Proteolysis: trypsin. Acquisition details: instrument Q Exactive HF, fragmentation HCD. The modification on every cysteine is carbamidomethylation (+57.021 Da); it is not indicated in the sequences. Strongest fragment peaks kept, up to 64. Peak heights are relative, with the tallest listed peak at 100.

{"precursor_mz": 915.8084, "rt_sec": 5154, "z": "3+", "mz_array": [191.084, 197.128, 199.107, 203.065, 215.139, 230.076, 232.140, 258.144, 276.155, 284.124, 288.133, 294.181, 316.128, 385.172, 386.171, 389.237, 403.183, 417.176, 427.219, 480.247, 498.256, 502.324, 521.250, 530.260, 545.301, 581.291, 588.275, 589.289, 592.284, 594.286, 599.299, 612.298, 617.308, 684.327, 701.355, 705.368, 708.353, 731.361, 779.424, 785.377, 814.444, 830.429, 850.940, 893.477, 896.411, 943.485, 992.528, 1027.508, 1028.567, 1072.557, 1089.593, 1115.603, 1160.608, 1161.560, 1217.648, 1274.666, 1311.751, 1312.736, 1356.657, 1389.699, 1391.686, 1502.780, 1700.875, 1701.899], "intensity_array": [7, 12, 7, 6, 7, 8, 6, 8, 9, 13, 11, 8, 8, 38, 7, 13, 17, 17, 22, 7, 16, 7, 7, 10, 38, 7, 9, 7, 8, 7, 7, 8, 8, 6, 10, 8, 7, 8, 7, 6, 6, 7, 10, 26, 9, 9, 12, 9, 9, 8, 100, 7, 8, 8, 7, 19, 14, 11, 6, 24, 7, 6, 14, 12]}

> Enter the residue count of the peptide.
25 residues long.

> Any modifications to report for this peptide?
No, none to report.

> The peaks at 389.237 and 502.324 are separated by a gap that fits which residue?
They sit 113.087 apart, and that matches leucine or isoleucine (L/I) (residue mass 113.084).

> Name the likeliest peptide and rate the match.
DSVTITWEIPTIDGGAPVNNYIIEK
Reliability: high

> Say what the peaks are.
int(PV) = 197.128; int(PT) = 199.107; b2 = 203.065; int(TI) = 215.139; int(DGG) = 230.076; y2-H2O = 258.144; y2 = 276.155; b3-H2O = 284.124; int(TW) = 288.133; int(WE) = 316.128; b4-H2O = 385.172; y3 = 389.237; b4 = 403.183; int(TWE) = 417.176; int(PTID) = 427.219; b5-H2O = 498.256; y4 = 502.324; int(ITWE) = 530.260; y9^2+ = 545.301; int(PVNNY) = 588.275; b6-H2O = 599.299; b6 = 617.308; int(PVNNYI) = 701.355; y6 = 779.424; b7-H2O = 785.377; y16^2+ = 850.940; y7 = 893.477; y8 = 992.528; b9-H2O = 1027.508; y9-NH3 = 1072.557; y9 = 1089.593; y10 = 1160.608; y11 = 1217.648; y12 = 1274.666; y13 = 1389.699; y14 = 1502.780; y16 = 1700.875

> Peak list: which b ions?
b2, b4 and b6.